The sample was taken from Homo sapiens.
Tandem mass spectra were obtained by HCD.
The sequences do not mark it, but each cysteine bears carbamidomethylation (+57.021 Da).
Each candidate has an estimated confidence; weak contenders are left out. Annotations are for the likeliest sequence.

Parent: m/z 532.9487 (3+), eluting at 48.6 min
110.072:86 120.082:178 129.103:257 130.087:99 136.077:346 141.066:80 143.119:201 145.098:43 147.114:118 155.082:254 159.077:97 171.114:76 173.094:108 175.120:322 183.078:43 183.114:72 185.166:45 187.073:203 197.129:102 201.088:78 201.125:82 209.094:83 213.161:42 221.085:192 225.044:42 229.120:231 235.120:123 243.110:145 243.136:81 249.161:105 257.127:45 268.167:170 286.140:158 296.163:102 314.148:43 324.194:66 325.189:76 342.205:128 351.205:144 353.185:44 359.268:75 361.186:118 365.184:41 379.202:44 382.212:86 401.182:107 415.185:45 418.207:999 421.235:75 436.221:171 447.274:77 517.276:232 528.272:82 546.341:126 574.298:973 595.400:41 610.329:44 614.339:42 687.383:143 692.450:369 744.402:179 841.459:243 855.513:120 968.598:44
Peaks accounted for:
| m/z | ion |
|---|---|
| 175.120 | y1 |
| 361.186 | y3 |
| 418.207 | y4 |
| 517.276 | y5 |
| 574.298 | y6 |
| 687.383 | y7 |
| 744.402 | y8 |
| 841.459 | y9 |
| 421.235 | y9++ |
| 187.073 | b2 |
| 286.140 | b3 |
| 415.185 | b4 |
| 528.272 | b5 |
| 401.182 | y4-NH3 |
| 159.077 | a2 |
| 143.119 | internal-GL-CO |
| 155.082 | internal-PG |
| 171.114 | internal-GL |
| 185.166 | internal-LV-CO |
| 201.125 | internal-EV-CO |
| 213.161 | internal-LV |
| 229.120 | internal-EV |
| 243.136 | internal-EL |
| 268.167 | internal-PGL |
| 324.194 | internal-VEL-H2O |
| 325.189 | internal-PGLG |
| 342.205 | internal-VEL |
Sequence: GEVELVEPGLGVGGER
Probability: 99%
Competing matches: nothing close
Molecular formula: C68H113N19O25 | Monoisotopic mass: 1595.8155 Da | Share of listed intensity explained: 58% | Organism: Homo sapiens | Precursor neutral mass: 1595.824 Da | Order taken from the database: G1-E2, V6-E7, G14-E15